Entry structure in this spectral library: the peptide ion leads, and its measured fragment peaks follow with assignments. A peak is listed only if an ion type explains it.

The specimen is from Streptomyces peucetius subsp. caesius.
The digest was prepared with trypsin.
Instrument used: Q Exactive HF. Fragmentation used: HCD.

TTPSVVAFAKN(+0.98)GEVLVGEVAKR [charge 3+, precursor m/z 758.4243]
[1688.934, 5%] y16 | [1470.829, 10%] y14 | [1399.791, 15%] y13 | [1272.691, 56%] y12 isotope | [1271.697, 53%] y12 | [1254.661, 8%] y12-NH3 | [1156.669, 36%] y11 | [1036.082, 40%] y20(2+) | [987.557, 10%] y19(2+) | [970.605, 11%] y9
[944.033, 12%] y18(2+) | [894.505, 20%] y17(2+) | [871.536, 35%] y8 | [844.969, 25%] y16(2+) | [835.968, 6%] y16-H2O(2+) | [809.456, 13%] y15(2+) | [741.419, 5%] y7-NH3 | [735.917, 9%] y14(2+) | [700.402, 14%] y13(2+) | [691.058, 20%] y20(3+)
[659.384, 100%] y6 | [642.354, 12%] y6-NH3 | [636.352, 7%] y12(2+) | [601.333, 16%] int(PSVVAF) | [473.321, 21%] y4 | [468.248, 5%] b5-H2O | [454.266, 17%] int(PSVVA) | [401.169, 5%] int(N(+0.98)GEV) | [389.220, 5%] int(VAFA) | [383.230, 23%] int(PSVV)
[379.730, 12%] y7(2+) | [374.251, 12%] y3 | [330.198, 8%] y6(2+) | [318.184, 7%] int(VAF) | [303.215, 6%] y2 | [286.142, 4%] int(TPS) | [284.160, 39%] int(PSV) | [266.151, 33%] int(PSV-H2O) | [219.113, 6%] int(AF) | [213.160, 5%] int(VL)
[203.103, 28%] b2 | [200.140, 14%] int(AK) | [185.165, 6%] int(VL-CO) | [185.092, 31%] b2-H2O | [175.120, 24%] y1 | [175.108, 34%] a2 | [157.097, 27%] int(VG)
Probability correct: 0.99